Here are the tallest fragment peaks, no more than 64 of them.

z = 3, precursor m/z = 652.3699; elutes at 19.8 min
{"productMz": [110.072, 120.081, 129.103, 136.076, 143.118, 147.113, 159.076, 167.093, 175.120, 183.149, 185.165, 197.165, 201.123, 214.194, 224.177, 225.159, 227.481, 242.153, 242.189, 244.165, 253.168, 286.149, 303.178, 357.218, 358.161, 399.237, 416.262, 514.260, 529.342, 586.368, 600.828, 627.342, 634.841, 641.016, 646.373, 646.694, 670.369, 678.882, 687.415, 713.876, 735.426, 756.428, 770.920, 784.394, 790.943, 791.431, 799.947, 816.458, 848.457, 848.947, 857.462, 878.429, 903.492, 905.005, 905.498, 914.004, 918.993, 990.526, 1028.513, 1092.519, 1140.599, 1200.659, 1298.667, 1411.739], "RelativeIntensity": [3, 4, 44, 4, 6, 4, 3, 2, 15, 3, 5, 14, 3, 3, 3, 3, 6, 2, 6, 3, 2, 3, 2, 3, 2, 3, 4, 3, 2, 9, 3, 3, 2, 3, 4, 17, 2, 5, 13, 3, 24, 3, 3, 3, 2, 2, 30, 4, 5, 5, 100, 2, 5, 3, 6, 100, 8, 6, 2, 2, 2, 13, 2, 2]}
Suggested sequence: KLDEIRPLSSETGLLQR
Estimated confidence: near certain, 99%
Close rivals: none
Molecular formula: C84H147N25O28
Calculated mass: 1954.0847 Da
Cleavages seen: 15 of 16
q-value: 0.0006
Order taken from the database: P7-L8
Labelled peaks: int. TG 159.076; y1 175.120; int. LS 201.123; a2 214.194; b2-H2O 224.177; b2-NH3 225.159; b2 242.189; y2-NH3 286.149; y2 303.178; b3 357.218; int. LDE 358.161; y3-NH3 399.237; y3 416.262; int. DEIR 514.260; y4 529.342; y5 586.368; y11++ 600.828; b11++ 634.841; precursor-H2O+++ 646.373; precursor-NH3+++ 646.694; y12-NH3++ 670.369; y12++ 678.882; y6 687.415; b13++ 713.876; y13++ 735.426; y14-H2O++ 790.943; y14-NH3++ 791.431; y14++ 799.947; y7 816.458; y15-H2O++ 848.457; y15-NH3++ 848.947; y15++ 857.462; y8 903.492; y16-H2O++ 905.005; y16-NH3++ 905.498; y16++ 914.004; y9 990.526; y11 1200.659

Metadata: enzyme=trypsin. How were the spectra acquired? On Q Exactive HF, using HCD.